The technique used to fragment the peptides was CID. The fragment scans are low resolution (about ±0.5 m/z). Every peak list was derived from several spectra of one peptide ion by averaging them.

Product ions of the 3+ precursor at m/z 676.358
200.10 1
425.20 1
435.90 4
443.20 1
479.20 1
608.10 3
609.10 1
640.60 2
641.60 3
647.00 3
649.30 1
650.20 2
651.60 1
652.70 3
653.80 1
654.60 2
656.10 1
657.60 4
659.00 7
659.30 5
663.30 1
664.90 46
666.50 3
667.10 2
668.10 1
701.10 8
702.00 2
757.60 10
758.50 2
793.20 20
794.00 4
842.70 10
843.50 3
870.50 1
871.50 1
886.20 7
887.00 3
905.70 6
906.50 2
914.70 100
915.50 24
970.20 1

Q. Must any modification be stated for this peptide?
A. Yes: carbamidomethylation on C15.

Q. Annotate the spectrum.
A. 435.90 y8++ | 657.60 y12++ | 701.10 y13++ +S | 757.60 y14++ +L | 793.20 y15++ +A | 842.70 y16++ +V | 886.20 y17++ +S | 914.70 y18++ +G | 905.70 y18-H2O++

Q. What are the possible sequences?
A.
* AQGSVALSVTQDPAC[Carbamidomethyl]KKPLG (confidence 99%)

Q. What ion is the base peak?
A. At m/z 914.70 the ion is y18++, which denotes the last 18 residues (GSVALSVTQDPACKKPLG), charge 2+.

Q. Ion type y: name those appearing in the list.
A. y8, y12, y13, y14, y15, y16, y17 and y18.

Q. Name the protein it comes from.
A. 3-hydroxyanthranilate 3,4-dioxygenase (Haao, P46953), residues 267 to 286.

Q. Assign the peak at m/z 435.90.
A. The signal at m/z 435.90 corresponds to y8++, namely the last 8 residues (PACKKPLG), charge 2+.